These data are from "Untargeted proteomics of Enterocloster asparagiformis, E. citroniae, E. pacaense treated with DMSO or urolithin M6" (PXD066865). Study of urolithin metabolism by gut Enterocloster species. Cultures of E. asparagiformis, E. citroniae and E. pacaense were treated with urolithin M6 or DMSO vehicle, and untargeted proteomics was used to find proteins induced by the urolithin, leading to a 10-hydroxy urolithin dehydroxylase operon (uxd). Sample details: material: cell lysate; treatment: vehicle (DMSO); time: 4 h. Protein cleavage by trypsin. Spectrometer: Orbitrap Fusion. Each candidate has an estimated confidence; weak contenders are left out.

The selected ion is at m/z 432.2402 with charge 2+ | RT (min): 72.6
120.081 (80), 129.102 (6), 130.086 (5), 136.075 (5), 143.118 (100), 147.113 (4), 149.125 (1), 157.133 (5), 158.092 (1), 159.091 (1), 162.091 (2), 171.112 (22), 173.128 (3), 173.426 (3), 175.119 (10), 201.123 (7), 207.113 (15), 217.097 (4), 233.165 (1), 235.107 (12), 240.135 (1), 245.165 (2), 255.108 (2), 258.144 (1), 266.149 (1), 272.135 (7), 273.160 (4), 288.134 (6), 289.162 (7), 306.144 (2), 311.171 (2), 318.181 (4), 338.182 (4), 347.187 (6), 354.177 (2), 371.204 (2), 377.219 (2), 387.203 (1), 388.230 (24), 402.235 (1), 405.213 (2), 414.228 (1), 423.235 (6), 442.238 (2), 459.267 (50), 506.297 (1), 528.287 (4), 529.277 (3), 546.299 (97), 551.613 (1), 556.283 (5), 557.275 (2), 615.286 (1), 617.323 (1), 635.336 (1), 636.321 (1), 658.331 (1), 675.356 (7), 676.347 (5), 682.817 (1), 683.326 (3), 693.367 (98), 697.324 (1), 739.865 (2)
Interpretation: GIFSAVNR
Confidence: 0.99
Close rivals: nothing close
Chemical formula: C38H62N12O11
Precursor error: -0.3 ppm
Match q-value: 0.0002
Ion assignments:
* 175.119 = y1
* 289.162 = y2
* 388.230 = y3
* 459.267 = y4
* 546.299 = y5
* 693.367 = y6
* 347.187 = y6++
* 171.112 = b2
* 318.181 = b3
* 405.213 = b4
* 158.092 = y1-NH3
* 272.135 = y2-NH3
* 371.204 = y3-NH3
* 442.238 = y4-NH3
* 528.287 = y5-H2O
* 529.277 = y5-NH3
* 675.356 = y6-H2O
* 676.347 = y6-NH3
* 338.182 = y6-H2O++
* 387.203 = b4-H2O
* 143.118 = a2
* 377.219 = a4
* 423.235 = precursor-H2O++
* 207.113 = internal FS-CO
* 217.097 = internal FS-H2O
* 235.107 = internal FS
* 240.135 = internal SAV-H2O
* 258.144 = internal SAV
* 288.134 = internal FSA-H2O
* 306.144 = internal FSA
* 120.081 = imm. F